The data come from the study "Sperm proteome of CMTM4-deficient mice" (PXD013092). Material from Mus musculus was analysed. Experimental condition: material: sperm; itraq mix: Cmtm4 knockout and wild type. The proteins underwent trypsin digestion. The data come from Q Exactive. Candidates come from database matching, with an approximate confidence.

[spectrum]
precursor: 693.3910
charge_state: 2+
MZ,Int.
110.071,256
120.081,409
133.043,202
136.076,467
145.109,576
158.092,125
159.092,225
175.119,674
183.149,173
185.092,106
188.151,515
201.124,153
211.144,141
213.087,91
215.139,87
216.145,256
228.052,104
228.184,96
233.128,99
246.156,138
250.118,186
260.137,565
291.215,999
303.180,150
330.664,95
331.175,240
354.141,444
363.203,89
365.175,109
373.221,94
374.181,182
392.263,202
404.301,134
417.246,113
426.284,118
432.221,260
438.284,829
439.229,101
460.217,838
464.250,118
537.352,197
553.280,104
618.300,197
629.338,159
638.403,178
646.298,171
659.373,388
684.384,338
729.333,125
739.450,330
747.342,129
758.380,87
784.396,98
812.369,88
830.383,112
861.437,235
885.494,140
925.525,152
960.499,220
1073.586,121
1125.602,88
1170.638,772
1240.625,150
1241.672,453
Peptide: (+144.10)-APLVSDLELER
Probability: 0.99
Also possible: -
Modifications: an iTRAQ 4-plex tag on the N-terminus; Elemental formula: C58[13C]3H104N15[15N]O20; Theoretical neutral mass: 1384.7684 Da; Bonds covered: 7 of 10; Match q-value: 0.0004; Protein: Uncharacterized protein C3orf20 homolog (Q8CDN1); Measured neutral mass: 1384.767 Da; Residues the ladder does not order: S5-D6, L7-E8, L9-E10
Explained peaks: y10 = 1170.64; y1 = 175.12; tag ion = 145.11; a1 = 188.15; y5 = 659.37; parent-H2O++ = 684.38; b1 = 216.15; y7 = 861.44; y8 = 960.50; y1-NH3 = 158.09; y9 = 1073.59; b3 = 426.28; y3 = 417.25